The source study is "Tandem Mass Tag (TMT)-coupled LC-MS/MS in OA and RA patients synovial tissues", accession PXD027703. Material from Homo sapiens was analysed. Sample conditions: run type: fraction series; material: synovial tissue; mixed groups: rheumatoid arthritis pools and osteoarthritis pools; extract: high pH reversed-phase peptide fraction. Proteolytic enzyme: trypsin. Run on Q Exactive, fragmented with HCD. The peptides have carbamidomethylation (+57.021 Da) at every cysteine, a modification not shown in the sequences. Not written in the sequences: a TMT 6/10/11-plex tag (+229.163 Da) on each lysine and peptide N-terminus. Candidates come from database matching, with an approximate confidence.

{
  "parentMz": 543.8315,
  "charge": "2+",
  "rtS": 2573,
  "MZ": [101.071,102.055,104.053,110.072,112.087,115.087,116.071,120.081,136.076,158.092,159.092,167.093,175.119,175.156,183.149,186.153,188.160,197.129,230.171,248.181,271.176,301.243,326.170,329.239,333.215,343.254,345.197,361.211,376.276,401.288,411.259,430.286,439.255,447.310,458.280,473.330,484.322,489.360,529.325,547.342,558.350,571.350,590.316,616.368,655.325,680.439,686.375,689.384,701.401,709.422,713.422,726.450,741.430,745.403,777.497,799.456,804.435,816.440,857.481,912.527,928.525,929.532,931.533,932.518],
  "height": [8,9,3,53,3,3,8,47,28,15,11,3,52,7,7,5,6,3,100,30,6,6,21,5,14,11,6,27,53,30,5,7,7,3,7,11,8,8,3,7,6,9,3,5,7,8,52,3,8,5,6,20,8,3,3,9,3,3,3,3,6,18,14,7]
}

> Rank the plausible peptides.
MPLDILR
Estimated confidence: good, 95%

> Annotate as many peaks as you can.
175.12 (y1), 401.29 (y3), 726.45 (y6), 361.21 (b1), 571.35 (b3), 686.38 (b4), 799.46 (b5), 158.09 (y1-NH3), 271.18 (y2-NH3), 709.42 (y6-NH3), 333.22 (a1), 326.17 (int. PLD), 439.26 (int. PLDI), 104.05 (Imm-M), 112.09 (Imm-R-NH3), 230.17 (tag ion)

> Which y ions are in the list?
y1, y3 and y6.

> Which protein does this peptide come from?
Ras-related protein Rab-12 (RAB12, Q6IQ22), residues 208 to 214.